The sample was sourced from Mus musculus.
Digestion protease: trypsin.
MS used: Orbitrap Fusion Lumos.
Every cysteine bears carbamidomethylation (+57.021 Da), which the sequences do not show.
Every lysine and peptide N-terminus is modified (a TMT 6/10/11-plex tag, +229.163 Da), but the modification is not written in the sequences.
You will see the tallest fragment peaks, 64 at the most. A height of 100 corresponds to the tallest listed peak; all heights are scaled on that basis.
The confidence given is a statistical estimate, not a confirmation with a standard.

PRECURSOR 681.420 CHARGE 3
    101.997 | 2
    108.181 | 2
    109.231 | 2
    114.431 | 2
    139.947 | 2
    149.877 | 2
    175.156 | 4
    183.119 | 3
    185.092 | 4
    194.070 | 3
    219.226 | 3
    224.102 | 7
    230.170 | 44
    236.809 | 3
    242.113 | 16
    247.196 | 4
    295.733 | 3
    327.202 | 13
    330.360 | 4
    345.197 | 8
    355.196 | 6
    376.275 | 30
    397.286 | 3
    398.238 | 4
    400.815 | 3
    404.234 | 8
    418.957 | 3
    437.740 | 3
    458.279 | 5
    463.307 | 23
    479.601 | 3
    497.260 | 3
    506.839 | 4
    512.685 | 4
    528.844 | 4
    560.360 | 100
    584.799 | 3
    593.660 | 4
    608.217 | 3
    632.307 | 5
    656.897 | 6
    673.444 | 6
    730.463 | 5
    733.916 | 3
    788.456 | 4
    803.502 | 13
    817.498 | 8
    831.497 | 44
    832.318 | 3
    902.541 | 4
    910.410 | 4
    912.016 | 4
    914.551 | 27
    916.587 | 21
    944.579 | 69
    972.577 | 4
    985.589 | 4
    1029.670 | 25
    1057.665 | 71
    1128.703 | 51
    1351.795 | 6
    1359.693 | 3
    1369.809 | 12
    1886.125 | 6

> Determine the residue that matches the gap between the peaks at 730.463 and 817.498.
Delta = 87.035; match: serine (S) (residue mass 87.032).

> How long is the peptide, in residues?
13 amino acid residues.

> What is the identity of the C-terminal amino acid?
That is lysine (K).

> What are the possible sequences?
1. DKELLAPSGLPSK [99%]

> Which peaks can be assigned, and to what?
560.36 = y3 | 1057.67 = b5 | 944.58 = b4 | 1128.70 = b6 | 230.17 = whole tag | 831.50 = b3 | 376.28 = y1 | 914.55 = y7 | 1029.67 = a5 | 463.31 = y2 | 916.59 = a4 | 242.11 = int PSG | 803.50 = a3 | 1369.81 = b9 | 345.20 = b1 | 817.50 = y6 | 224.10 = int PSG-H2O | 673.44 = y4 | 1351.80 = b9-H2O | 355.20 = int PSGL | 656.90 = b8(2+) | 730.46 = y5 | 985.59 = y8 | 185.09 = int PS

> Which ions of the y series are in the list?
y1, y2, y3, y4, y5, y6, y7 and y8.

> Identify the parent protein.
Kinesin-like protein KIF21A (Kif21a, Q9QXL2), residues 1210 to 1222.

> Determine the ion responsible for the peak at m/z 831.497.
The peak at m/z 831.497 comes from b3, that is, the first 3 residues (DKE), charge 1+.